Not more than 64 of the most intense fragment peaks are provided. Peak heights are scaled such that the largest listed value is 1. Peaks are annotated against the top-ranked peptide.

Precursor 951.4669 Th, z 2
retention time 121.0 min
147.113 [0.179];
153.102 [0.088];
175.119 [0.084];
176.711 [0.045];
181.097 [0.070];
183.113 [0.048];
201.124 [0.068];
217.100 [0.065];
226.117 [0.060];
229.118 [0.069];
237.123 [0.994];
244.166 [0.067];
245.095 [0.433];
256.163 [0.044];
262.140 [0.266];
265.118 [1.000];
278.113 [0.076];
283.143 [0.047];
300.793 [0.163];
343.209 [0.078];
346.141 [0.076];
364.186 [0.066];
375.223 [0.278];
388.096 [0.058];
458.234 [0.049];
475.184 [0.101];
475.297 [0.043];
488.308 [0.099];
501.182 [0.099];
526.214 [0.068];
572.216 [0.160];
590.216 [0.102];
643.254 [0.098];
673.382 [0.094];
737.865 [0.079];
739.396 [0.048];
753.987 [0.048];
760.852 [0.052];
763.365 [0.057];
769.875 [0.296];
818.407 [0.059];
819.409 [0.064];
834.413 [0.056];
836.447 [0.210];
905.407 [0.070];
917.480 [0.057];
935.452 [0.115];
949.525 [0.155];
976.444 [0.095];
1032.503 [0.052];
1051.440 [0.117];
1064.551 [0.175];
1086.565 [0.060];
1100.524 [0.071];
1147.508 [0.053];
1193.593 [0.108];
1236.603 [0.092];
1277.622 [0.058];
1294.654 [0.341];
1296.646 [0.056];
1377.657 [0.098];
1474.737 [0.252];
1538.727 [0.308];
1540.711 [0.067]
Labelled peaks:
147.113 y1
201.124 int DI-CO
217.100 int PM(+15.99)-CO
229.118 int DI
237.123 a2
245.095 int PM(+15.99)
262.140 y2
265.118 b2
278.113 int YN
346.141 int PM(+15.99)T
364.186 b3
375.223 y3
475.184 int PM(+15.99)TE
488.308 y4
590.216 int PM(+15.99)TED
673.382 y6
769.875 y13++
819.409 y14++
836.447 y7
949.525 y8
1064.551 y9
1193.593 y10
1277.622 y11-NH3
1294.654 y11
1474.737 y13-CH4SO
1538.727 y13
Match: TYVPM(+15.99)TEDIYNAIIDK
Chance of being right: 99%
Molecular formula: C85H132N18O29S
Theoretical neutral mass: 1900.9128 Da
Precursor error: +3.4 ppm
Share of listed intensity explained: 68%
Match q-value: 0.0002
Observed mass: 1900.919 Da

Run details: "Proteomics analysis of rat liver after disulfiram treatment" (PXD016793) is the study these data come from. The origin of the sample is Rattus norvegicus. The digestion used trypsin. Mass spectrometer: Q Exactive. Fragmentation method: HCD.